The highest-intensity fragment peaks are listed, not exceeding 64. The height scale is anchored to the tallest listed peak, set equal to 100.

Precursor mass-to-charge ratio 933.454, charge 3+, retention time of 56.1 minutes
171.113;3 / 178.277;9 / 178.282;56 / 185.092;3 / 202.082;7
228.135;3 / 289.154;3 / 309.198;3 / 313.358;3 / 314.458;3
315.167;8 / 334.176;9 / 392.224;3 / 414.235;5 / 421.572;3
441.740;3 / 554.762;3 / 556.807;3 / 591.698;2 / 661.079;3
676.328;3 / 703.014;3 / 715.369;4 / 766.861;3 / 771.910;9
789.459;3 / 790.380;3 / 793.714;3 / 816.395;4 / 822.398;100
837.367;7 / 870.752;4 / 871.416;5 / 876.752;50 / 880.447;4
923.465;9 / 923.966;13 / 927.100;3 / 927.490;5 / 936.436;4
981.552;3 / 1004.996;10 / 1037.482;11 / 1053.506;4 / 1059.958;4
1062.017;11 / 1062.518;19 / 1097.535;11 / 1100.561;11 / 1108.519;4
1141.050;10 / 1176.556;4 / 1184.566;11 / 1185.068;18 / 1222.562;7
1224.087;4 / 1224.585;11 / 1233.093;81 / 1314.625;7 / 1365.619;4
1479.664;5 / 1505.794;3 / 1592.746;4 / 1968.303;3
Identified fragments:
171.113 → b(2)
334.176 → b(3)
676.328 → b(7)
715.369 → y(12)^2
771.910 → y(13)^2
790.380 → b(8)
822.398 → y(22)^3
876.752 → y(23)^3
923.465 → y(16)^2
923.966 → y(16)^2 M+1
1004.996 → y(17)^2
1053.506 → y(18)-NH3^2
1062.017 → y(18)^2
1062.518 → y(18)^2 M+1
1097.535 → y(19)^2
1141.050 → y(20)^2
1184.566 → y(21)^2
1185.068 → y(21)^2 M+1
1224.087 → y(22)-H2O^2
1224.585 → y(22)-NH3^2
1233.093 → y(22)^2
1314.625 → y(23)^2
Likeliest peptide: GIYPSSANYSTDLHSLGQYVQEGRR - 90%
Elemental formula: C121H184N36O41; Share of listed intensity explained: 64%; Cleavages seen: 10 of 24; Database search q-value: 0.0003; Order taken from the database: G1-I2, S10-D12, H14-R25

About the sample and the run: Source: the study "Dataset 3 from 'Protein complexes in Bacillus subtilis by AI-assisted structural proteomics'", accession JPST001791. Species sampled: Bacillus subtilis subsp. subtilis str. 168. Conditions of this sample: strain: 168; material: cells, soluble proteome; treatment: in-cell crosslinking with DSSO; extract: crosslinked peptides enriched by cation exchange and size exclusion chromatography. The digesting enzyme was trypsin. Mass spectrometer: Orbitrap Fusion Lumos.